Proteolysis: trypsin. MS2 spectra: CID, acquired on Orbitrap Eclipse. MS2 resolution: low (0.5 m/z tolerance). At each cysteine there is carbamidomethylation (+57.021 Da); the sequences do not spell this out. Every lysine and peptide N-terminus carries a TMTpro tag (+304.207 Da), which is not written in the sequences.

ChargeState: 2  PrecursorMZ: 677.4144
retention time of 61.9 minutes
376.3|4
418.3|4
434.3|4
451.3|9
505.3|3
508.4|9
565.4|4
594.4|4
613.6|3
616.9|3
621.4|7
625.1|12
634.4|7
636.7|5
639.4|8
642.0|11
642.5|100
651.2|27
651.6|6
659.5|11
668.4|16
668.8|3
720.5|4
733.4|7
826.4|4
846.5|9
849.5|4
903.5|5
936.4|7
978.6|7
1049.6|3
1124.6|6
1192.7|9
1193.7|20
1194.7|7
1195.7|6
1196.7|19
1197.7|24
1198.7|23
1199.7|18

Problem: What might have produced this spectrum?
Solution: AEEVLGK, very high, 99%

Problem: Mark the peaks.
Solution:
- y_1, 451.3
- y_2, 508.4
- y_3, 621.4
- y_4, 720.5
- y_5, 849.5
- y_6, 978.6
- b_1, 376.3
- b_2, 505.3
- b_3, 634.4
- b_4, 733.4
- b_5, 846.5
- b_6, 903.5
- y_1-NH3, 434.3
- parent-H2O++, 668.4